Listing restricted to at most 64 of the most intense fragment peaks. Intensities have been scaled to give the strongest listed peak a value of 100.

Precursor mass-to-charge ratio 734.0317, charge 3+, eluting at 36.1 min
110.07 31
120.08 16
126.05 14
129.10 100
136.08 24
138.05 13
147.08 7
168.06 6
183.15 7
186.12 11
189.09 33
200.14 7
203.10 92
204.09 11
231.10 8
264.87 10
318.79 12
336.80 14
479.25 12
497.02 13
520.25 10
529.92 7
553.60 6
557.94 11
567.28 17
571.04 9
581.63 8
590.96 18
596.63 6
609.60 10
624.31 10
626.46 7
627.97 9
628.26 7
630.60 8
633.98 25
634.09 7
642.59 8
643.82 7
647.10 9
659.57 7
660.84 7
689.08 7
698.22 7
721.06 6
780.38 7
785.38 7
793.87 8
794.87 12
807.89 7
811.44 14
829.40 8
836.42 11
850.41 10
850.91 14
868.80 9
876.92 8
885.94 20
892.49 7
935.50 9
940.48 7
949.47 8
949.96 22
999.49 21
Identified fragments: Imm-H = 110.07; Imm-Y = 136.08; y2 = 203.10; b13^2+ = 793.87; b7 = 811.44; b14^2+ = 850.41; b14^2+ isotope = 850.91; b15-18^2+ = 876.92; b15^2+ = 885.94; b8 = 940.48; b16^2+ = 949.96; b17^2+ = 999.49
Putative IDs:
  NTRKPVDEYKDCHLAQVPS: 90%
Explained intensity: 31%
Bonds covered: 7 of 18
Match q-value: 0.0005
Protein match: Serotransferrin (TF, P02787)
Position in protein: 249-267
Taxon: Homo sapiens
Neutral mass: 2199.073 Da

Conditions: Sample organism: Homo sapiens. Conditions of this sample: material: tumor tissue; clinical group: clear cell renal cell carcinoma; extract: HLA class II peptides (Tü39 and L243 immunoprecipitation). The peptides went into the measurement without being digested by a protease. Instrument and fragmentation method: LTQ Orbitrap, HCD.